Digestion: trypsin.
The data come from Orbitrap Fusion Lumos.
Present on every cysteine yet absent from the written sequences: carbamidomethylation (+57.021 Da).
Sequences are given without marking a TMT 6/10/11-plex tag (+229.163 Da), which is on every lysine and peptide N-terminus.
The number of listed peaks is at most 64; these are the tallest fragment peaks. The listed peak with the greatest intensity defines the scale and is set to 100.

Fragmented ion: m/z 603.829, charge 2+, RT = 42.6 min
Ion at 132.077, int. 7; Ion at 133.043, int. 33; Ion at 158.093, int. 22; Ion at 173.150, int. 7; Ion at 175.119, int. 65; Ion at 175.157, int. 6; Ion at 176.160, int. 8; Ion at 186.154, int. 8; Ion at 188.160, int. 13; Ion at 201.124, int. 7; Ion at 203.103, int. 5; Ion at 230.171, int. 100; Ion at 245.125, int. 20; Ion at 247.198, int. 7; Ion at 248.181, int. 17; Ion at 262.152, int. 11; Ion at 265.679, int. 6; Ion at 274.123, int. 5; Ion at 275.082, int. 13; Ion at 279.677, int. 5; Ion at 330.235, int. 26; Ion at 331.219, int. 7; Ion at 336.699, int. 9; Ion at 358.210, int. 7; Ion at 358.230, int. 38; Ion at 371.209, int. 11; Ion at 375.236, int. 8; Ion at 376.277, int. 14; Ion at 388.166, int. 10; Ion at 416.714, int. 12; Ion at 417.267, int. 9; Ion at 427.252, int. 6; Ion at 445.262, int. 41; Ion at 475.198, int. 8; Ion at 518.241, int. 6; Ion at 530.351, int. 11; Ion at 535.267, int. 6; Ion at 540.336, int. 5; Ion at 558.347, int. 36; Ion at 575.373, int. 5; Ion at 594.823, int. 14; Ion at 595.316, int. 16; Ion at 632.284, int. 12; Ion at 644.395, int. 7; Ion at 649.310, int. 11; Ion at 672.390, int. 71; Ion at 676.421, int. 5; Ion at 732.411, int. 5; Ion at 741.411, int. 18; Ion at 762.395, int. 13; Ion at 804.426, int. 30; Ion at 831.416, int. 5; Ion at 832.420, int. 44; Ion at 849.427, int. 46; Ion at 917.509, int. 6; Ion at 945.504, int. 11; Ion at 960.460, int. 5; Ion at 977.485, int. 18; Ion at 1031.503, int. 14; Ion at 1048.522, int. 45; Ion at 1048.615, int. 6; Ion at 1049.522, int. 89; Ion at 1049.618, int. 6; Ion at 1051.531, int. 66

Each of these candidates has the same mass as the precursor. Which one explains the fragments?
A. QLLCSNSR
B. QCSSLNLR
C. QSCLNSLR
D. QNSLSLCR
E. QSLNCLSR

Selected: E, QSLNCLSR. Match counts for b and y ions: 5 for A, 3 for B, 7 for C, 5 for D and 13 for E.

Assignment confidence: 99%
Peaks accounted for: {"y1 +R": 175.119, "y2 +S": 262.152, "y3 +L": 375.236, "y4 +C": 535.267, "y5 +N": 649.310, "y6 +L": 762.395, "y7 +S": 849.427, "b1 +Q": 358.230, "b2 +S": 445.262, "b3 +L": 558.347, "b4 +N": 672.390, "b5 +C": 832.420, "b6 +L": 945.504, "y1-NH3": 158.093, "y2-NH3": 245.125, "y3-NH3": 358.210, "y4-NH3": 518.241, "y5-NH3": 632.284, "y7-H2O": 831.416, "b2-H2O": 427.252, "b3-H2O": 540.336, "a1": 330.235, "a2": 417.267, "a3": 530.351, "a4": 644.395, "a5": 804.426, "a6": 917.509, "prec-H2O^2": 594.823, "prec-NH3^2": 595.316, "int SL": 201.124, "int CL": 274.123, "int NC": 275.082, "int LNC": 388.166, "int SLNC": 475.198, "imm(C(cam))": 133.043, "intact tag": 230.171}